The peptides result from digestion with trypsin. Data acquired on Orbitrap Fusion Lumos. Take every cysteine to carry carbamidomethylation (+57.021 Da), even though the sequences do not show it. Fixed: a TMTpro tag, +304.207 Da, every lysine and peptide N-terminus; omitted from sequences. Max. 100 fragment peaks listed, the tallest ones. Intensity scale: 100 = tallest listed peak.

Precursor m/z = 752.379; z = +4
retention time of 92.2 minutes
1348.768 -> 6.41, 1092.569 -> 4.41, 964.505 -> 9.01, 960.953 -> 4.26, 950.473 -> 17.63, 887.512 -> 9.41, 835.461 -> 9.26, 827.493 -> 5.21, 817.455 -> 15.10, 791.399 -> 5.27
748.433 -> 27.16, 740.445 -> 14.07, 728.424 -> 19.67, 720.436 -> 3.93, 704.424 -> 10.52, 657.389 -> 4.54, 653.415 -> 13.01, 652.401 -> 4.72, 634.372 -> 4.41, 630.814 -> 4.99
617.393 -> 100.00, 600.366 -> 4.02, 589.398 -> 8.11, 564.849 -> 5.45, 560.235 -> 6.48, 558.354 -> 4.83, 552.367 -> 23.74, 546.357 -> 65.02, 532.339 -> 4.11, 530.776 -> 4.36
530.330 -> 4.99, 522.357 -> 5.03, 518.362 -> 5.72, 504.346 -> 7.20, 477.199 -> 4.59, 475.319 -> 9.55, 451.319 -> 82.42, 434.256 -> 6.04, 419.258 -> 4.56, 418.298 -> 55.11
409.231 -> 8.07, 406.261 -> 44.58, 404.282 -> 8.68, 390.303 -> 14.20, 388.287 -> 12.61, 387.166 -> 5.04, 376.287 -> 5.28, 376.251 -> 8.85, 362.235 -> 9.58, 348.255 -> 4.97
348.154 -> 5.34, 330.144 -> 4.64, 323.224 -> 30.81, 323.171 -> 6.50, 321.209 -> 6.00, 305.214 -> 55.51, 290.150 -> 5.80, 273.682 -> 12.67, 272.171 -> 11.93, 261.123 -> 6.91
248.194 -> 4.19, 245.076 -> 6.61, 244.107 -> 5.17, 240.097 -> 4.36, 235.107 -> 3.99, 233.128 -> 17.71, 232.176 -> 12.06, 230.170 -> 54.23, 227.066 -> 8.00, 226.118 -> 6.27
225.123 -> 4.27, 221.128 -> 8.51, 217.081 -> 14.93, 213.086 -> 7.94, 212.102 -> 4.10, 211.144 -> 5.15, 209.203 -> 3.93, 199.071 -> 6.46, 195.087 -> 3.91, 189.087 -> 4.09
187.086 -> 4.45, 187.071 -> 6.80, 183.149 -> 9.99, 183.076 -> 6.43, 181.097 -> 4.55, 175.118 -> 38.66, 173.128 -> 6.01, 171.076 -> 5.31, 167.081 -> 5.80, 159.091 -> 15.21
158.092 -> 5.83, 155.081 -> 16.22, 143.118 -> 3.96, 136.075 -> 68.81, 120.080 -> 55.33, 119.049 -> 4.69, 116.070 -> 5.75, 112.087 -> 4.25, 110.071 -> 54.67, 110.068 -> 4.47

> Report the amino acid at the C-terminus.
K, that is, lysine.

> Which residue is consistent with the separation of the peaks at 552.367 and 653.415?
It works out to 101.048, which fits threonine (T) (residue mass 101.048).

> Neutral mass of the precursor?
3005.487 Da [(m/z − 1.00728) × 4].

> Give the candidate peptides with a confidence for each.
IQAMSEAGEGPYSETYTFSTTK (confidence 99%)

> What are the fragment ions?
120.080 [imm. F], 136.075 [imm. Y], 155.081 [internal-GP], 171.076 [internal-ST-H2O], 187.071 [internal-GE], 189.087 [internal-ST], 199.071 [internal-SE-H2O], 217.081 [internal-SE], 233.128 [internal-PY-CO], 235.107 [internal-FS], 261.123 [internal-PY], 305.214 [tag ion], 330.144 [internal-PYS-H2O], 348.154 [internal-PYS], 390.303 [a1], 418.298 [b1], 451.319 [y1], 477.199 [internal-PYSE], 518.362 [a2], 546.357 [b2], 552.367 [y2], 589.398 [a3], 600.366 [b3-NH3], 617.393 [b3], 653.415 [y3], 720.436 [a4], 740.445 [y4], 748.433 [b4], 817.455 [b5-H2O], 835.461 [b5], 887.512 [y5], 964.505 [b6], 1092.569 [b8]

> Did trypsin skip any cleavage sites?
None present.

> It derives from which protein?
Fibronectin type III domain-containing protein 3B (Fndc3b, Q6NWW9), residues 1033 to 1054.

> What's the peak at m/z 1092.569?
The annotation at m/z 1092.569 is b8, which stands for the first 8 residues (IQAMSEAG), charge 1+.